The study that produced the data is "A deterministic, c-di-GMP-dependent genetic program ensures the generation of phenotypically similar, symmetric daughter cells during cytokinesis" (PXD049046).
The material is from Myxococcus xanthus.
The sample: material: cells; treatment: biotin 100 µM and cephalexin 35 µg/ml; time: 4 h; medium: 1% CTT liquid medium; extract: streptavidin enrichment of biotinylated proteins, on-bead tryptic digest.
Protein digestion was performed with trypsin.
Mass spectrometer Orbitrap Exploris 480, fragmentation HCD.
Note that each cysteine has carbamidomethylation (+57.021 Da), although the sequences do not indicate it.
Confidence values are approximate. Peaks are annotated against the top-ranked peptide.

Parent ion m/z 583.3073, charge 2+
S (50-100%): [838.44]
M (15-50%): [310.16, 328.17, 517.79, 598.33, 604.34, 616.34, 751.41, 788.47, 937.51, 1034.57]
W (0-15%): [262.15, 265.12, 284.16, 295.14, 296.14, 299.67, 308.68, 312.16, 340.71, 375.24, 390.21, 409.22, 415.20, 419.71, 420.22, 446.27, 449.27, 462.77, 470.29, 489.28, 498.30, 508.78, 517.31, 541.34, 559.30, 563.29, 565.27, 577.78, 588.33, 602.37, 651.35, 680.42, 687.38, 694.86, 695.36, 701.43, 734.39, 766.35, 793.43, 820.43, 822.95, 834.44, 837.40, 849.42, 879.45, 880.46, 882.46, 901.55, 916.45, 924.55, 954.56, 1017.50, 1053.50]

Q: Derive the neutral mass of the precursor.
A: 1164.600 Da; that is (m/z − 1.00728) times 2.

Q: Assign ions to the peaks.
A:
y2	262.15
y3	375.24
y4	446.27
y5	517.31
y6	604.34
y7	751.41
y8	838.44
y9	937.51
y10	1034.57
y10^2+	517.79
b3	328.17
b4	415.20
y7-17	734.39
y8-18	820.43
y10-18^2+	508.78
b3-18	310.16

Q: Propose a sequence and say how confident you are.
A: MPVSFSAALSR - very high
Probable second peptide in the scan: AALTGHLVLSTLHTNDAPGTVSR [z=4] - y6 616.34, y7 687.38, y9 916.45, y10 1017.50